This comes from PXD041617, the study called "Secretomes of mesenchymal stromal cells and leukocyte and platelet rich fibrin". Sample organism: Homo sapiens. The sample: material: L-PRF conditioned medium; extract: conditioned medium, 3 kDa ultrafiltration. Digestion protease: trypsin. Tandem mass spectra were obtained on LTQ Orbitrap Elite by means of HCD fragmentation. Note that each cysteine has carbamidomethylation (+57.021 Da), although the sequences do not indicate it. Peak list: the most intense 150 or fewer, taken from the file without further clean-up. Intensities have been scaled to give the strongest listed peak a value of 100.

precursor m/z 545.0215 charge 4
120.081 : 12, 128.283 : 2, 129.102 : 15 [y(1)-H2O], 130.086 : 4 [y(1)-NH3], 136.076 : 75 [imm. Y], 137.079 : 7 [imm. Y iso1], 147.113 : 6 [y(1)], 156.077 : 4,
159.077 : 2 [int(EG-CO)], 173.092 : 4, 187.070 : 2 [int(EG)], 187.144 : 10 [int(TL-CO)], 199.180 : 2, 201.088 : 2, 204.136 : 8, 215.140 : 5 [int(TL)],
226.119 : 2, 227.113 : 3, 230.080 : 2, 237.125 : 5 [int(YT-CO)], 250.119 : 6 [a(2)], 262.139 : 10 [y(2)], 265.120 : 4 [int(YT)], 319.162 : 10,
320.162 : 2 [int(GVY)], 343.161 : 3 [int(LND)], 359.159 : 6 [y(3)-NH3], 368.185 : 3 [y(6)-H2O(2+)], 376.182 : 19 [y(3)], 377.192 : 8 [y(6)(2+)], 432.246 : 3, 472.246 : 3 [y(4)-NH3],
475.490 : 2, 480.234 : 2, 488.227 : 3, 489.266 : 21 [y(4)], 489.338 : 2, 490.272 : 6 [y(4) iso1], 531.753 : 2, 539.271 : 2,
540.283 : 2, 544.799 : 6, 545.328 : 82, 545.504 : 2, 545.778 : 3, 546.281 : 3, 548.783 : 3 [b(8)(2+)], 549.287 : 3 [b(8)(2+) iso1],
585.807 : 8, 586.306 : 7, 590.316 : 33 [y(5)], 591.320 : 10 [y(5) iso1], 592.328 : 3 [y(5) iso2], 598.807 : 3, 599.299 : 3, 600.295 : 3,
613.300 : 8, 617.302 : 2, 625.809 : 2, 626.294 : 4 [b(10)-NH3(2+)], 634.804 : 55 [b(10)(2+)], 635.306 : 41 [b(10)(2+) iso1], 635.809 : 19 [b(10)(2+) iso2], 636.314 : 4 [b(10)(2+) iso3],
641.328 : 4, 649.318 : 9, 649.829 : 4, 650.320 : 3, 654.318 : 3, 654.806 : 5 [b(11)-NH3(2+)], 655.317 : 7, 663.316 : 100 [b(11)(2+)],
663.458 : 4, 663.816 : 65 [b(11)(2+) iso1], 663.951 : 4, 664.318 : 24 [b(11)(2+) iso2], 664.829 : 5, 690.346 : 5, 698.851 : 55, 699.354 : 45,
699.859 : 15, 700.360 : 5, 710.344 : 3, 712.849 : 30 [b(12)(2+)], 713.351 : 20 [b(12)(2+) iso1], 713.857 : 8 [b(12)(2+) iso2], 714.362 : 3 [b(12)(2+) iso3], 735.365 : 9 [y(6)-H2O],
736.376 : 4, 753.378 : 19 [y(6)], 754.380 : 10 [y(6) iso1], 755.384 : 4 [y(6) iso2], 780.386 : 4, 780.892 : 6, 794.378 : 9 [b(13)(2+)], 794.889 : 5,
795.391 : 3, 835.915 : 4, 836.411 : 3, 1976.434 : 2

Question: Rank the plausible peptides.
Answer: NYYRLRTEGDGVYTLNDK 99%

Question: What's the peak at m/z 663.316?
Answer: Peak m/z 663.316 -> b(11)(2+): the first 11 residues (NYYRLRTEGDG), charge 2+.

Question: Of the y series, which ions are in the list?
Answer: y1, y2, y3, y4, y5 and y6.